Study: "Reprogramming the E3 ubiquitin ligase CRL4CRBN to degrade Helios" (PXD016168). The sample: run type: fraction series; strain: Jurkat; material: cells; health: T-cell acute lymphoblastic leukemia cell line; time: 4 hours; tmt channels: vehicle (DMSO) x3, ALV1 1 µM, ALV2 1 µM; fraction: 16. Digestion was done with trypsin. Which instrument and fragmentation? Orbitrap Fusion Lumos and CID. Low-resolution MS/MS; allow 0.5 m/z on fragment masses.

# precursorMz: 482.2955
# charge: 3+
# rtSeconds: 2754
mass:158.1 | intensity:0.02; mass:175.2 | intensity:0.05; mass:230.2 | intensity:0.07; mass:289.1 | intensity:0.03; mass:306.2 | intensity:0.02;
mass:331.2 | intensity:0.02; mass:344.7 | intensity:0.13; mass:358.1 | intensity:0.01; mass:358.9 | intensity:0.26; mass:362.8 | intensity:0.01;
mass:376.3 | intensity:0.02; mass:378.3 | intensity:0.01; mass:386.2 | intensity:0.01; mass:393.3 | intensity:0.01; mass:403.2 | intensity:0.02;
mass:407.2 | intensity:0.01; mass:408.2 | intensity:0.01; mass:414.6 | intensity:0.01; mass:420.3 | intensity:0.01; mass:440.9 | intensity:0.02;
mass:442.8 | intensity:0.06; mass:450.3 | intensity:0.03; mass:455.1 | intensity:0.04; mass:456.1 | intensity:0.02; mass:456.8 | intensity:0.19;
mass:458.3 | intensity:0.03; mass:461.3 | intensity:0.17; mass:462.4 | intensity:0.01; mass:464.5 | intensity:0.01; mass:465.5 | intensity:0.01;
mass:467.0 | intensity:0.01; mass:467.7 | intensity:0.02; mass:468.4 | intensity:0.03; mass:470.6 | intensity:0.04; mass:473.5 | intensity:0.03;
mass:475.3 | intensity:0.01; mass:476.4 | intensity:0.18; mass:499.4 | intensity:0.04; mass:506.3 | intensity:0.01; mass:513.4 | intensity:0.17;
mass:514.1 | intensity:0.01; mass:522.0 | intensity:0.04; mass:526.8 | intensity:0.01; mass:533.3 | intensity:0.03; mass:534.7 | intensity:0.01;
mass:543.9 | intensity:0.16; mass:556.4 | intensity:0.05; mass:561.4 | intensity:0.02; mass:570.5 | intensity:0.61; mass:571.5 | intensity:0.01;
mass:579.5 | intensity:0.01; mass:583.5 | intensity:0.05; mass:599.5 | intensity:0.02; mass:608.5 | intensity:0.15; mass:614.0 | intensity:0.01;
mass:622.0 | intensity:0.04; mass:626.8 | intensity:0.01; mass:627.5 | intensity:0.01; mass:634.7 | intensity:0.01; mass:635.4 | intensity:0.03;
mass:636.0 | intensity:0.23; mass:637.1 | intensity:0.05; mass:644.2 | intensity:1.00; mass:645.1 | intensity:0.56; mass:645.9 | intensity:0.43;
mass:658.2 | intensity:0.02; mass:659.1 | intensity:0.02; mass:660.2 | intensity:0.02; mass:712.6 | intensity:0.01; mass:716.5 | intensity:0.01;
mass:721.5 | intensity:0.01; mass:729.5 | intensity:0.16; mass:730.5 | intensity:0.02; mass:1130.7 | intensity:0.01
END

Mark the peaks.
| m/z | ion |
|---|---|
| 158.1 | y1-NH3+ |
| 175.2 | y1+ |
| 289.1 | y2-NH3+ |
| 358.9 | b2++ |
| 456.8 | b4++ |
| 476.4 | parent-H2O+++ |
| 513.4 | b5++ |
| 533.3 | y4+ |
| 543.9 | y7++ |
| 561.4 | b6-H2O++ |
| 570.5 | b6++ |
| 636.0 | b7++ |
| 729.5 | y6+ |
| 730.5 | y6+ isotope |

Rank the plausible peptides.
(tmt)-EK(tmt)PVLNMR, probability 99%

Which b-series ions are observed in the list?
b2, b4, b5, b6 and b7.

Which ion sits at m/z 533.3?
m/z 533.3 is due to y4+, that is, the last 4 residues (LNMR), charge 1+.

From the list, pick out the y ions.
y1, y4, y6 and y7.